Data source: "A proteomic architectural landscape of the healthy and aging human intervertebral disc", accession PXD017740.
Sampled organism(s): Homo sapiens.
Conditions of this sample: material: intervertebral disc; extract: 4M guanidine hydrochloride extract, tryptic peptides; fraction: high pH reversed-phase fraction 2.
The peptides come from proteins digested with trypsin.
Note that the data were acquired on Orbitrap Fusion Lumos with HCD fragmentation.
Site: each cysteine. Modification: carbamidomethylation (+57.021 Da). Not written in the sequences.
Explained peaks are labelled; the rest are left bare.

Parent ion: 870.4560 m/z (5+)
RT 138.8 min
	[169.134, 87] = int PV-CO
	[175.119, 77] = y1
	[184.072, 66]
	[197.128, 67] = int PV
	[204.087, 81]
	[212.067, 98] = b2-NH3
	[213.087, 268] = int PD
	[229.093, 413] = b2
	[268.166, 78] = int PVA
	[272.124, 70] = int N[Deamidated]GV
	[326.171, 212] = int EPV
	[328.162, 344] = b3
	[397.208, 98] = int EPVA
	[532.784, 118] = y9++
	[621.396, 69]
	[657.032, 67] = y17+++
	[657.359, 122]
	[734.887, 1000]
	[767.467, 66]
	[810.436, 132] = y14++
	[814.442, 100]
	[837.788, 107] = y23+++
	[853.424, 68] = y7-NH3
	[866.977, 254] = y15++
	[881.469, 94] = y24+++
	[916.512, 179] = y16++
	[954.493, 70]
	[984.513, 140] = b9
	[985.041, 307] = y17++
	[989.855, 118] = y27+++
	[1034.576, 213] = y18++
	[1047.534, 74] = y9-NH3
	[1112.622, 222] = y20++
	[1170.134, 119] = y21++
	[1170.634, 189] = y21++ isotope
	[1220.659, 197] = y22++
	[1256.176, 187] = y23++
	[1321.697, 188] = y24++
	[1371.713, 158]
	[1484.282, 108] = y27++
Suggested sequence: NNVVSVNKEPVAEPDIMATN[Deamidated]GVVHVITNVLQPPANRPQER picked at isotope +1
Estimated confidence: 0.90
Lower-ranked matches: n/a
PTMs: deamidation on N20
Cleavages seen: 16 of 39
Protein's organism: Homo sapiens
Order not fixed by the main ion series: V4-E9, P10-E13, P14-I16, G21-V22, T27-Q31, P32-E39